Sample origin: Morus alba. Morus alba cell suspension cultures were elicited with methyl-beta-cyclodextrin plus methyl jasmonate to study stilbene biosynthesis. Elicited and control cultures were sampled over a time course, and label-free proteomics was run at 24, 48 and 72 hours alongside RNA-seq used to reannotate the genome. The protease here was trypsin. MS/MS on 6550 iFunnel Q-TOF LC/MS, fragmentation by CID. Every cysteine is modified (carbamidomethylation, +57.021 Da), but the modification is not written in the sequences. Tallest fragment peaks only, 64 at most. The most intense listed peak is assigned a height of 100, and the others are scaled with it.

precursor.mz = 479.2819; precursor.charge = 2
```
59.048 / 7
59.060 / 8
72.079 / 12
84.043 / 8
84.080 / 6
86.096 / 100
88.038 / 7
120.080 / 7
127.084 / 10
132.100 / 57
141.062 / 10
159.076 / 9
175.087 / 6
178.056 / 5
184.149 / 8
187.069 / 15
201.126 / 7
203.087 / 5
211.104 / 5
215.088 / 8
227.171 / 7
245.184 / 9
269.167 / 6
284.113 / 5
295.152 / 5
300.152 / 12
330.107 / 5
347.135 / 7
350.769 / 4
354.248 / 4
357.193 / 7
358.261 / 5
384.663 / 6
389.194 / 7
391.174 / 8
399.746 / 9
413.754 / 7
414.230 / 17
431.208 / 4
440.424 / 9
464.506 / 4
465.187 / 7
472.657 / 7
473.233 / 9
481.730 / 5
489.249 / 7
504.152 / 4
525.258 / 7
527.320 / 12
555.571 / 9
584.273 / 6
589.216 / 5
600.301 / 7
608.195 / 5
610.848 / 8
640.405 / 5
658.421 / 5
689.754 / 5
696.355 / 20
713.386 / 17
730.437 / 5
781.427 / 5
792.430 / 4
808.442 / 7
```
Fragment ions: y1 +I 132.10; y2 +L 245.18; y3 +L 358.26; y5 +EK(carb) 658.42; b2 +DA 187.07; b3 +I 300.15; b5 +EK(carb) 600.30; b6 +L 713.39; b6 2+ 357.19; y5-H2O 640.41; b6-NH3 696.36; b7-H2O 808.44; a1 88.04; a2 159.08; int(IEK(carb)) 414.23; Imm-E-H2O 84.04; Imm-L/I 86.10
Interpretation: DAIEK(carb)LLI
Match probability: 90%
Theoretical neutral mass: 956.5542 Da
Explained intensity: 50%
Backbone bonds with an ion: 5 of 7
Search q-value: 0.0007
Observed mass: 956.549 Da
Order taken from the database: D1-A2, E4-K5